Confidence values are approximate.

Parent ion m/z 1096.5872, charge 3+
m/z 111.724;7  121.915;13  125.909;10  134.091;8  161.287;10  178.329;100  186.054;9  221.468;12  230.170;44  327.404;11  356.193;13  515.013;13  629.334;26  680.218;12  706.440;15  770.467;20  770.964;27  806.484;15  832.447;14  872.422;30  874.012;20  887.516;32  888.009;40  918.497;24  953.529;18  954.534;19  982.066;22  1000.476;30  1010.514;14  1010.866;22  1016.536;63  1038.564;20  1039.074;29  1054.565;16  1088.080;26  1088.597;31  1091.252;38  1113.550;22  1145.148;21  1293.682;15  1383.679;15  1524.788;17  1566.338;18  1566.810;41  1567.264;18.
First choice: AGIPK[TMT6plex]EEVK[TMT6plex]EAYMGNVLQGGEGQAPTR [probable]
Calculated mass: 3286.7386 Da | Error: +0.4 ppm | Share of listed intensity explained: 34% | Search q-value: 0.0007 | Protein match: Acetyl-CoA acetyltransferase, mitochondrial (ACAT1, P24752) | Measured neutral mass: 3286.740 Da
Explained peaks: 230.170 [cleaved tag]; 887.516 [b12²⁺]; 872.422 [y9]; 1000.476 [y10]; 1039.074 [b15²⁺ iso1]; 770.964 [b10²⁺ iso1]; 1088.080 [b16²⁺]; 629.334 [y6]; 1113.550 [y11]; 1038.564 [b15²⁺]; 770.467 [b10²⁺]; 954.534 [b7]; 1383.679 [y14]; 356.193 [y3-NH3]

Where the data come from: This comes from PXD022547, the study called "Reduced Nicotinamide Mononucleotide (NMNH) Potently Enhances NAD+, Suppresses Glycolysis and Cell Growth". Sample species: Homo sapiens. Experimental condition: material: cultured cells. The sample was digested using trypsin. Instrument used: Orbitrap Fusion Lumos. Fragmentation used: HCD.